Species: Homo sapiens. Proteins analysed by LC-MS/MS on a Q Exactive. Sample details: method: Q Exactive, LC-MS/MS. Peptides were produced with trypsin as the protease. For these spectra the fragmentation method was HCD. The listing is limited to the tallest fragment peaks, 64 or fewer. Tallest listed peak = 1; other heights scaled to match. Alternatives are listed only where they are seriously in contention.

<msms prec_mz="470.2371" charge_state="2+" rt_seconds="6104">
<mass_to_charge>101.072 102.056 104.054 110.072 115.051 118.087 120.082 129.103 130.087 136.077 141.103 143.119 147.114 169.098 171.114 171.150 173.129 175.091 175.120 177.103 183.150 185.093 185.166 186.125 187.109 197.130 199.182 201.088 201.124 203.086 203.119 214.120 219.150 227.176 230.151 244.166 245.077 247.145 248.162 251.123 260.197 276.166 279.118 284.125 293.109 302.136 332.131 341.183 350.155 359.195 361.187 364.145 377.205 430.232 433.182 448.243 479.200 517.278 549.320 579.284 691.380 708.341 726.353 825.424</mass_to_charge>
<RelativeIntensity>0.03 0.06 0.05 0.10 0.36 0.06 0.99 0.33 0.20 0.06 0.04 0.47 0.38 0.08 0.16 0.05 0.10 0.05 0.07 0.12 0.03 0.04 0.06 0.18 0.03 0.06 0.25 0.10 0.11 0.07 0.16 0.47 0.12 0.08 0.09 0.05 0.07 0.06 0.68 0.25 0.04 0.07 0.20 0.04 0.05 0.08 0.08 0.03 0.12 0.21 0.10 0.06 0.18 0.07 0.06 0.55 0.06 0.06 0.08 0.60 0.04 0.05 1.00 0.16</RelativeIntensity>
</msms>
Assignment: [Carbamyl]-AVFMAETK
Estimated confidence: near certain, 99%
PTMs: carbamylation on the N-terminus
Formula: C41H66N10O13S
Calculated monoisotopic mass: 938.4532 Da
Share of listed intensity explained: 74%
Cleavages seen: 7 of 7
Protein match: Argininosuccinate lyase (ASL, P04424)
Protein positions: 394-401
Organism: Homo sapiens
Residues whose order the peaks leave open: none
Explained peaks: 102.056 [immonium E] | 104.054 [immonium M] | 115.051 [b1] | 120.082 [immonium F] | 129.103 [y1-H2O] | 130.087 [y1-NH3] | 147.114 [y1] | 175.091 [int(MA-CO)] | 186.125 [a2] | 201.088 [int(AE)] | 203.086 [int(MA)] | 214.120 [b2] | 219.150 [int(VF-CO)] | 230.151 [y2-H2O] | 247.145 [int(VF)] | 248.162 [y2] | 251.123 [int(FM-CO)] | 279.118 [int(FM)] | 284.125 [int(AET-H2O)] | 302.136 [int(AET)] | 332.131 [int(MAE)] | 350.155 [int(FMA)] | 359.195 [y3-H2O] | 361.187 [b3] | 377.205 [y3] | 430.232 [y4-H2O] | 448.243 [y4] | 479.200 [int(FMAE)] | 579.284 [y5] | 708.341 [y6-H2O] | 726.353 [y6] | 825.424 [y7]